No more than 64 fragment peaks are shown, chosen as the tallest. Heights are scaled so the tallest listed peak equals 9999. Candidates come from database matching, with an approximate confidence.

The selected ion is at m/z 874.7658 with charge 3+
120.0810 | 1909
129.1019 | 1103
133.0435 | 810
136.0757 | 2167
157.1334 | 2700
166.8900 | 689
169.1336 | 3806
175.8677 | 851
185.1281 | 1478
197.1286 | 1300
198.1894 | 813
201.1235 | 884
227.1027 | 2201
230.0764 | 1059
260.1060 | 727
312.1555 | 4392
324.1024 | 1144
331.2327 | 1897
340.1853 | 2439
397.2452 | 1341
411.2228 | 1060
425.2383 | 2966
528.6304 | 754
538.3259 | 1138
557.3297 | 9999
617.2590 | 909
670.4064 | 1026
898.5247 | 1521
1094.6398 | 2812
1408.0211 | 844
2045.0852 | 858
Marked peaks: immonium F = 120.0810 | y1-18 = 129.1019 | immonium C(cam) = 133.0435 | immonium Y = 136.0757 | a2 = 157.1334 | internal PV-28 = 169.1336 | b2 = 185.1281 | internal PV = 197.1286 | y2-17 = 201.1235 | internal PE = 227.1027 | internal DN = 230.0764 | internal C[Carbamidomethyl]V = 260.1060 | internal PVD = 312.1555 | internal YC[Carbamidomethyl] = 324.1024 | y3 = 331.2327 | internal LPE = 340.1853 | internal PELA = 411.2228 | internal LPVD = 425.2383 | internal PVDLL = 538.3259 | y5 = 557.3297 | b6 = 617.2590 | y6 = 670.4064 | y8 = 898.5247 | y10 = 1094.6398
Likeliest peptide: ALEDMGFYC[Carbamidomethyl]VDNLPVDLLPELAK (confidence 0.90)
Mods: carbamidomethylation on C9
Formula: C118H184N26O37S2
Calculated mass: 2621.2757 Da
Mass error: -0.1 ppm
Share of listed intensity explained: 89%
Bond coverage: 7 of 22
Observed mass: 2621.276 Da
Residues the ladder does not order: A1-L2, E3-G6, F7-L13, P14-V15, D16-L17, P19-E20, L21-K23

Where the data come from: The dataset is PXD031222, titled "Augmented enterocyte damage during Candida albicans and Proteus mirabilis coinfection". The study covers Candida albicans and Proteus mirabilis HI4320. The sample: strain: HI4320; medium: KBM cell culture medium; treatment: none (unconditioned medium); time: 5 h. The protease here was trypsin. Spectrometer: Q Exactive HF.